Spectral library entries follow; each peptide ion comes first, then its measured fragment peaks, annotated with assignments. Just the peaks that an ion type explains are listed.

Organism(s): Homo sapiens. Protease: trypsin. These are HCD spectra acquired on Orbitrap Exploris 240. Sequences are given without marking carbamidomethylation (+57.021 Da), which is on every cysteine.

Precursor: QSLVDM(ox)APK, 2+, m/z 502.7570
101.071 201 a1
129.102 356 y1-H2O
130.086 77 y1-NH3
147.113 165 y1
173.128 65 internal SL-CO
188.103 93 a2
198.087 311 b2-H2O
199.071 131 b2-NH3
201.123 51 internal SL
216.098 120 b2
226.155 175 y2-H2O
244.165 999 y2
263.069 89 internal DM(ox)
311.172 137 b3-H2O
312.153 82 b3-NH3
315.203 203 y3
329.182 56 b3
334.107 73 internal DM(ox)A
398.240 200 y4-CH4SO
410.239 115 b4-H2O
493.752 342 p-H2O++
513.267 359 y5-CH4SO
525.267 229 b5-H2O
577.264 732 y5
612.335 288 y6-CH4SO
672.302 123 b6-H2O
676.332 468 y6
725.418 156 y7-CH4SO
743.337 66 b7-H2O
789.416 143 y7
812.445 85 y8-CH4SO
876.448 73 y8
Posterior probability: 99%

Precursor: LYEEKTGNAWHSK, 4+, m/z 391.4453
102.055 64 imm(E)
110.071 197 imm(H)
129.102 426 y1-H2O
130.087 50 y1-NH3
136.075 999 imm(Y)
147.113 77 y1
159.091 129 imm(W)
234.144 115 y2
249.159 137 a2
353.193 44 y3-H2O
371.203 139 y3
557.282 55 y4
570.282 36 y10-H2O++
628.325 54 y5
634.801 55 y11-H2O++
799.383 58 y7
900.430 86 y8
Posterior probability: 99%